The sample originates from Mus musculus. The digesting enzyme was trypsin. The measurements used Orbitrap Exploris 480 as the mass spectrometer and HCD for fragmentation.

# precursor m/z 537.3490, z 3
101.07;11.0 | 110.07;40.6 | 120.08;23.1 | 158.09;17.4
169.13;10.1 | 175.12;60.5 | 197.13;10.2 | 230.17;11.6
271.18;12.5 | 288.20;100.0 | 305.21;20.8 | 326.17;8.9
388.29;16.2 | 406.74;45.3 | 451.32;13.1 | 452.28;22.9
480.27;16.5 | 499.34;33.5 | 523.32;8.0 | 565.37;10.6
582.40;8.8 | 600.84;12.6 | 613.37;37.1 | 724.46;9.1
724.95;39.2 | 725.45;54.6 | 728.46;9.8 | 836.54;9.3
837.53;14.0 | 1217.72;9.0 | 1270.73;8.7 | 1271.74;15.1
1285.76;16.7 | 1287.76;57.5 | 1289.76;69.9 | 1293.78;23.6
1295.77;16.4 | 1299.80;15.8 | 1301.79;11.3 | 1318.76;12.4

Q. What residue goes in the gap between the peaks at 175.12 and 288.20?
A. Gap 113.08: leucine or isoleucine (L/I), residue mass 113.08.

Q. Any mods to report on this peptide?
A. Yes, a TMTpro tag on the N-terminus and a TMTpro tag on K3.

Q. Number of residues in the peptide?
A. The peptide has 8 residues.

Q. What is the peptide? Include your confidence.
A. [TMTpro]-FLK[TMTpro]PVELR, 99%

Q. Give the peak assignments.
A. F immonium (120.08) | y1-NH3 (158.09) | y1 (175.12) | y2-NH3 (271.18) | y2 (288.20) | cleaved tag (305.21) | int. PVE (326.17) | b1 (452.28) | b3 2+ (499.34) | b2 (565.37) | y5 (613.37)

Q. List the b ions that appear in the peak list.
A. b1, b2 and b3.